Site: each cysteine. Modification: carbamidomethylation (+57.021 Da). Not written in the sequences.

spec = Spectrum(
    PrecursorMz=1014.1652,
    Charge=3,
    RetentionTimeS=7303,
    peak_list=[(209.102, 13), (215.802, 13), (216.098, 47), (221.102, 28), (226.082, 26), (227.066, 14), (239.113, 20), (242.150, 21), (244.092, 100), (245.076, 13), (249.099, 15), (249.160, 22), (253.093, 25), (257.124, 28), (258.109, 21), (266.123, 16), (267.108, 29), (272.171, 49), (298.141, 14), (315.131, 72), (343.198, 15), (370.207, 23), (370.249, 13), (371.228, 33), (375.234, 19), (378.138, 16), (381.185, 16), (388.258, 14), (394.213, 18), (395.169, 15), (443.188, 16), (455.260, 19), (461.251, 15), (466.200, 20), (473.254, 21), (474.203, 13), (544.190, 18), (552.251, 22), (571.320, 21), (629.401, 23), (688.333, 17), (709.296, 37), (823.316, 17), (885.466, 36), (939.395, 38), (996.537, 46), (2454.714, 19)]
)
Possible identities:
1. NEAQHEMVLSDESEHDKVVAYLQQLK	90%
Molecular formula: C130H206N36O46S
Calculated mass: 3039.4608 Da
Precursor mass error: +4.3 ppm
Matched intensity: 59%
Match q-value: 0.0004
Protein's organism: Chlamydomonas reinhardtii
Order not shown by the fragments: N1-E2, H5-E6, M7-V8, L9-Y21, L22-Q23, Q24-K26
Matched peaks: a(2) 216.098, b(2)-H2O 226.082, b(2)-NH3 227.066, int. HE-CO 239.113, int. LQ 242.150, b(2) 244.092, int. DE 245.076, int. HE-H2O 249.099, int. HD 253.093, int. QQ 257.124, int. HE 267.108, b(3) 315.131, int. DKV 343.198, int. LQQ 370.207, y(3)-H2O 370.249, y(3)-NH3 371.228, y(3) 388.258, int. QHE 395.169, b(4) 443.188, y(5) 629.401, b(6) 709.296, b(7)-NH3 823.316, y(15)-NH3^2 885.466, b(8) 939.395

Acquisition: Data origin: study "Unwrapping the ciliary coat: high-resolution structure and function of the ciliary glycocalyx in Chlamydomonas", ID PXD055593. Source species: Chlamydomonas reinhardtii. The sample: strain: M32; genotype: wild type; material: isolated cilia. Digestion was done with trypsin. Spectra from Q Exactive HF, fragmentation method HCD.